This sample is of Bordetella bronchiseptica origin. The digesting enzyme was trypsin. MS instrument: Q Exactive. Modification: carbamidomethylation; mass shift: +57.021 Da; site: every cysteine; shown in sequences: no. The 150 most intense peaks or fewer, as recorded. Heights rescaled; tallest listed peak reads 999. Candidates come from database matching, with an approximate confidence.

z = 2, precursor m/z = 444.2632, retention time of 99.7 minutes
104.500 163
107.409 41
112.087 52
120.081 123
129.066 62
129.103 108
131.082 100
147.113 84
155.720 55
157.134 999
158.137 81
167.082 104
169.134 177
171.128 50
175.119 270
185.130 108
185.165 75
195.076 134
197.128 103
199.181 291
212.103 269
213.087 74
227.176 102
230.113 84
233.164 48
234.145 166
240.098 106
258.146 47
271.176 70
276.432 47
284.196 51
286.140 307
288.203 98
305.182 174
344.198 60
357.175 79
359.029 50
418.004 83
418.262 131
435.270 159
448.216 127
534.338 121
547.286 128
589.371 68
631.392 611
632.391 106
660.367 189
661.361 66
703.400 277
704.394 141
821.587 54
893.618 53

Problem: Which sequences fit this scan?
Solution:
- AIDGILASK (prob. 99%)

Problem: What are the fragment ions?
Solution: y1-18 at 129.103, y1 at 147.113, a2 at 157.134, a2 iso1 at 158.137, b2 at 185.130, y2 at 234.145, GIL internal at 284.196, IDG internal at 286.140, y3 at 305.182, b4 at 357.175, y4 at 418.262, y7 at 703.400

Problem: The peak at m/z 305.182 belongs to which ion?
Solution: m/z 305.182: y3, the last 3 residues (ASK), charge 1+.